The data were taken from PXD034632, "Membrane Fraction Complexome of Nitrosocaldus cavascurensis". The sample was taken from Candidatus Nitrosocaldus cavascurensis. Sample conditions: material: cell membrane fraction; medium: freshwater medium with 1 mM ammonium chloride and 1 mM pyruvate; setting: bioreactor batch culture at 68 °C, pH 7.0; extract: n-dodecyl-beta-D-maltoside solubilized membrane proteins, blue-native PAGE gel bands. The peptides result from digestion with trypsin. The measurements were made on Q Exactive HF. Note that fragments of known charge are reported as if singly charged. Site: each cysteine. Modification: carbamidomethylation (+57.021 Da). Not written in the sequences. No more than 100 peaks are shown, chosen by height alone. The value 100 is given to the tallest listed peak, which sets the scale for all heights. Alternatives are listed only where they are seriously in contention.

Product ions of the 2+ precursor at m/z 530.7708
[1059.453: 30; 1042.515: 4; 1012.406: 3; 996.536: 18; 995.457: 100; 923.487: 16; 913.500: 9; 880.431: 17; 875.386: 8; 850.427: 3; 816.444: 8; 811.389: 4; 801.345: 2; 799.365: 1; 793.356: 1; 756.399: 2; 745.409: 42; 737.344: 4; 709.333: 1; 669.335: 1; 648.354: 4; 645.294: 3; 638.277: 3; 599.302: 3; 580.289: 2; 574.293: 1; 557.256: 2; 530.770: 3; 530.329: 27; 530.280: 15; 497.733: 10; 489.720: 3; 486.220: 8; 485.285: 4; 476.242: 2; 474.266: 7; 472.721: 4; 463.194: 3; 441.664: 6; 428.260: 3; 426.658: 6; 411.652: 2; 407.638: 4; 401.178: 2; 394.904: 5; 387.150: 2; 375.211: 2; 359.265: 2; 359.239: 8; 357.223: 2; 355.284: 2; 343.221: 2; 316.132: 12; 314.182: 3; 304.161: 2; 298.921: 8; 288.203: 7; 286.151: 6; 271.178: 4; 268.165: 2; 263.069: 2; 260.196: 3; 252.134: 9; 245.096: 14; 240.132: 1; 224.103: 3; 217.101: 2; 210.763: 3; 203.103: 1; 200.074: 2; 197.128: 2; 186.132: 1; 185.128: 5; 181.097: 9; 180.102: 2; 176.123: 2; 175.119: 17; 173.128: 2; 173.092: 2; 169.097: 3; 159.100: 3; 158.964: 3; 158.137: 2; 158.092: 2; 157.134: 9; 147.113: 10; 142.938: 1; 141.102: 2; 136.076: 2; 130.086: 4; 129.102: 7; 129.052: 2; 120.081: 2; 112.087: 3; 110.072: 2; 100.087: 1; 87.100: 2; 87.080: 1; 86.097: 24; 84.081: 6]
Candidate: M(ox)PAPSSDVIK [high, 99%]
PTMs: oxidation on M1
Monoisotopic mass: 1059.5270 Da
Mass error: +0.0 ppm
Matched intensity: 30%
Bond coverage: 7 of 9
Source protein: Putative arsenical pump-driving ATPase (NCAV_1757, A0A2K5ATE6)
Organism: Candidatus Nitrosocaldus
Observed mass: 1059.527 Da
Assignments: imm K-NH3 84.081 | imm L/I 86.097 | imm L/I isotope 87.100 | y1-H2O+ 129.102 | y1-NH3+ 130.086 | y1+ 147.113 | b2-CH4SO+ 181.097 | a2+ 217.101 | b2+ 245.096 | b3-CH4SO+ 252.134 | y2+ 260.196 | b3+ 316.132 | y3+ 359.265 | int PSSD 387.150 | int PSSDV 486.220 | p++ 530.770 | int PSSDVI 599.302 | b7-CH4SO+ 638.277 | y6+ 648.354 | b8-CH4SO+ 737.344 | y7+ 745.409 | b8+ 801.345 | y8+ 816.444 | b9-CH4SO+ 850.427 | y9+ 913.500